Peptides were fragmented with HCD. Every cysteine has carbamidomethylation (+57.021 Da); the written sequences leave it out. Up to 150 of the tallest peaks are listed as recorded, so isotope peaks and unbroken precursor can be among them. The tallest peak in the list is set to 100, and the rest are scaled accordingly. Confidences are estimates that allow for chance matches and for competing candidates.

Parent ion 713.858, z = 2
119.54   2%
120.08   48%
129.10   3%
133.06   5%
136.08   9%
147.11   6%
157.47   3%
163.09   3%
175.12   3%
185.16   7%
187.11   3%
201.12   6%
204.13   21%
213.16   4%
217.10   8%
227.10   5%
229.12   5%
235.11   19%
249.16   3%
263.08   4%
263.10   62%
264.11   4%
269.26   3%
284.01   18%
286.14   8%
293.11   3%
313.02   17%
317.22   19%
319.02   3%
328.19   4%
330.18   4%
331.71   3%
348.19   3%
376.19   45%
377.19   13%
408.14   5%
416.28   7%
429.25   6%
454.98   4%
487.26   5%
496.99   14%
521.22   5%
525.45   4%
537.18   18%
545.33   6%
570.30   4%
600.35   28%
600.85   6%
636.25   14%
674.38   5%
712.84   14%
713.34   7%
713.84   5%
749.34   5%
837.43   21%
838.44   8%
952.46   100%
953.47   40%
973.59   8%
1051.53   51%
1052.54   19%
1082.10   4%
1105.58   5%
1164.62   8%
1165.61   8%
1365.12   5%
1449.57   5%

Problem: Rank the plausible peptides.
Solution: FDLVDYEEVLGK
Estimated confidence: 0.99
Alternative assignments: none

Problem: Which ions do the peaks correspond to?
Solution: 952.46 y8; 263.10 b2; 1051.53 y9; 120.08 immonium F; 376.19 b3; 953.47 y8 isotope; 837.43 y7; 204.13 y2; 235.11 a2; 317.22 y3; 1052.54 y9 isotope; 537.18 int(DYEE); 377.19 b3 isotope; 136.08 immonium Y; 1165.61 y10 isotope; 838.44 y7 isotope; 1164.62 y10; 416.28 y4; 185.16 int(LV-CO); 545.33 y5; 147.11 y1; 201.12 int(DL-CO); 674.38 y6; 229.12 int(DL); 521.22 int(YEEV); 408.14 int(DYE); 213.16 int(LV); 264.11 b2 isotope; 328.19 int(DLV); 348.19 a3; 293.11 int(YE); 129.10 y1-H2O; 187.11 y2-NH3

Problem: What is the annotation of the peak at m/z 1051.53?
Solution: m/z: 1051.53 | Ion: y9 | Description: the last 9 residues (VDYEEVLGK), charge 1+

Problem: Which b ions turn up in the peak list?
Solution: b2 and b3.

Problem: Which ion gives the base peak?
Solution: The identity of the m/z 952.46 peak is y8: the last 8 residues (DYEEVLGK), charge 1+.